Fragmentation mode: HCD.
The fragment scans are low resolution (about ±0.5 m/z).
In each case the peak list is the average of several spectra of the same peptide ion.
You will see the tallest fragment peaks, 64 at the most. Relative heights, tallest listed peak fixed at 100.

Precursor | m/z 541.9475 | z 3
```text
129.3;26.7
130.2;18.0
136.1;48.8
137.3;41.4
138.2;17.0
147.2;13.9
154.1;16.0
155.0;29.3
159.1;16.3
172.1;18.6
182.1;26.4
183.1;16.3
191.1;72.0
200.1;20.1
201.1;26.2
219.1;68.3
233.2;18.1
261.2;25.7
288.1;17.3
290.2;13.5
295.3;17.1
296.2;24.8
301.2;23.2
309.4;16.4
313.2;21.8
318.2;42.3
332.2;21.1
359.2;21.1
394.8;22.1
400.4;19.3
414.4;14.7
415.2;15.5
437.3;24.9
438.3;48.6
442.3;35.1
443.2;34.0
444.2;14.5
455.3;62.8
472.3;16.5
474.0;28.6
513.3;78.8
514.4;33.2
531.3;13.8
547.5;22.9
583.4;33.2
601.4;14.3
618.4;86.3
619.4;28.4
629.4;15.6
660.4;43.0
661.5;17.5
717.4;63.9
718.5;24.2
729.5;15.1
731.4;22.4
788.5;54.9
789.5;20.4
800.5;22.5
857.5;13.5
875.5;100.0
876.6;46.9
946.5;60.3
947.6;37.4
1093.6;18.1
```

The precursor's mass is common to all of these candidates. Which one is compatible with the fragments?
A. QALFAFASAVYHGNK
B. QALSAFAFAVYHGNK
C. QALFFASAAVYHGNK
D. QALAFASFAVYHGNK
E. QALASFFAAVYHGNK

A, sequence QALFAFASAVYHGNK. Counting the matched b and y ions gives 20 for A, 14 for B, 15 for C, 16 for D and 13 for E.

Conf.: 99%
Peaks accounted for: imm. Y = 136.1; y1 = 147.2; b2-H2O = 182.1; b2 = 200.1; y2 = 261.2; b3-H2O = 295.3; y3-NH3 = 301.2; b3 = 313.2; y3 = 318.2; y7^2+ = 394.8; y4-H2O = 437.3; b4-H2O = 442.3; y4 = 455.3; y9^2+ = 474.0; b5-H2O = 513.3; b5-H2O 13C = 514.4; b5 = 531.3; y10^2+ = 547.5; y5 = 618.4; y5 13C = 619.4; b6-H2O = 660.4; b6-H2O 13C = 661.5; y6 = 717.4; y6 13C = 718.5; y7 = 788.5; y7 13C = 789.5; y8-H2O = 857.5; y8 = 875.5; y8 13C = 876.6; y9 = 946.5; y9 13C = 947.6; y10 = 1093.6